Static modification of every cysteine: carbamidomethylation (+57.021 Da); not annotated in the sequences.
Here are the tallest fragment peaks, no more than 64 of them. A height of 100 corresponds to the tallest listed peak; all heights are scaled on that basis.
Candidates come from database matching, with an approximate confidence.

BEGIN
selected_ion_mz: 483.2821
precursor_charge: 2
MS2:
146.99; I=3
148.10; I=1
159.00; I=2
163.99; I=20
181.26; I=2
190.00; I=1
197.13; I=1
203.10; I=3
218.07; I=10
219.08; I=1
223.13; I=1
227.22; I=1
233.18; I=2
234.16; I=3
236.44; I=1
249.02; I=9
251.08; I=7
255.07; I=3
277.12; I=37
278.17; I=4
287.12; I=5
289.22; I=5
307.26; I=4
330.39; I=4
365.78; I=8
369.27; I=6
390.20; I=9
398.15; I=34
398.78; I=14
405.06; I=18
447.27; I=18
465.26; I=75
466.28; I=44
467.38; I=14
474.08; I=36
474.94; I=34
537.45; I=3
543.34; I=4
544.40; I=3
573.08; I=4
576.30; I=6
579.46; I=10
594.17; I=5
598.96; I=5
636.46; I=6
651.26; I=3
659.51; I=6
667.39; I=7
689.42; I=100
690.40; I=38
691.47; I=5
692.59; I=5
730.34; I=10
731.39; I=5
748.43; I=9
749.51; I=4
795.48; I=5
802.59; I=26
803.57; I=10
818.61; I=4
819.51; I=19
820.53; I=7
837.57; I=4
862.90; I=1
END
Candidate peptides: {"(+26.02)-HIWITAAK": 0.80}
Neutral mass: 964.550 Da
Annotation: 146.99 -> y1, 163.99 -> b1, 218.07 -> y2, 249.02 -> a2, 277.12 -> b2, 289.22 -> y3, 390.20 -> y4, 474.08 -> parent-H2O 2+, 576.30 -> b4, 689.42 -> y6, 690.40 -> y6 13C, 730.34 -> b6-H2O, 731.39 -> b6-H2O 13C, 748.43 -> b6, 749.51 -> b6 13C, 802.59 -> y7, 803.57 -> y7 13C, 819.51 -> b7, 820.53 -> b7 13C

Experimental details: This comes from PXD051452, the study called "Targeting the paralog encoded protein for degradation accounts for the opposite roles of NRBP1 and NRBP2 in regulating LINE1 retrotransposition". The sample derives from Homo sapiens. Sample details: strain: MCF-7; material: cells; extract: immunoprecipitate, in-gel trypsin digest. Digestion was done with trypsin. MS2 resolution: low (0.5 m/z tolerance).